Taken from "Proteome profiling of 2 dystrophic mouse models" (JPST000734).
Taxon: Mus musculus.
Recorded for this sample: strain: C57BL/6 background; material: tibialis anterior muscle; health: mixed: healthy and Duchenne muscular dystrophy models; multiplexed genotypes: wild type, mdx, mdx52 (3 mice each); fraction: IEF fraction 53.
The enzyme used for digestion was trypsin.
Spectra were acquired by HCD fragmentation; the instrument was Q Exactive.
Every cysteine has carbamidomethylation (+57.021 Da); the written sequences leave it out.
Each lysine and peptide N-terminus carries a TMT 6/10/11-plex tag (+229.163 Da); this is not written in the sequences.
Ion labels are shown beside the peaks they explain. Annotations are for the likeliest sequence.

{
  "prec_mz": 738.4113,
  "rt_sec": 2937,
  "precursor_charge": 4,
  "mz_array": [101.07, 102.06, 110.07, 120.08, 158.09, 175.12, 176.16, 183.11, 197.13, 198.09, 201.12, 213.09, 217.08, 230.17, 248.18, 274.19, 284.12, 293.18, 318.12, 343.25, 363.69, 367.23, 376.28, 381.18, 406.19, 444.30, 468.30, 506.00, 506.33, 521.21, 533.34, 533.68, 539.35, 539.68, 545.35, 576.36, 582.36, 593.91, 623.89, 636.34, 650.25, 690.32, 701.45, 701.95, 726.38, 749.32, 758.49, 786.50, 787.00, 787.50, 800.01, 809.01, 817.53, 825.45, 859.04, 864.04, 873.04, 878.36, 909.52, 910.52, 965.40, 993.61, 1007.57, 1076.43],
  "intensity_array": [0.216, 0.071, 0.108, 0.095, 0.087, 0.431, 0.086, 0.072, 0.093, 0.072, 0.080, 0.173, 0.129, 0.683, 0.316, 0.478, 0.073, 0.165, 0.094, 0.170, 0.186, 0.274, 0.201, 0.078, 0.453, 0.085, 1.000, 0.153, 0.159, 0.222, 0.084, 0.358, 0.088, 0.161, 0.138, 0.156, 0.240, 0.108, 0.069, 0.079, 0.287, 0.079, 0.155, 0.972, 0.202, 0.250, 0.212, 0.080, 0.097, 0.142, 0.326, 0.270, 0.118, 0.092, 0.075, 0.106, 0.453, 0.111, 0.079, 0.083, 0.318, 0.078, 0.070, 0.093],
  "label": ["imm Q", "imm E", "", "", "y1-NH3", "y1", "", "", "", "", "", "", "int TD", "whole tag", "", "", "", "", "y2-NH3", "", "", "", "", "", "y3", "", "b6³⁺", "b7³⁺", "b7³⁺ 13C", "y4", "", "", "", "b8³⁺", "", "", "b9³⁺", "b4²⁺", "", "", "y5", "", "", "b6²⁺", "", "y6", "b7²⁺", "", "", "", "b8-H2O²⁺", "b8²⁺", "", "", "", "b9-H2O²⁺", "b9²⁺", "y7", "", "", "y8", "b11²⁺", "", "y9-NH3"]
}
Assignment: KKLETDLTQLQSEVEDACR [near certain]
Mods: only the fixed ones; Calculated mass: 2949.6050 Da; Mass error: +3.8 ppm; Explained intensity: 60%; Bonds covered: 12 of 18; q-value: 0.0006; Protein: Myosin-3 (Myh3, P13541); Position in protein: 1729-1747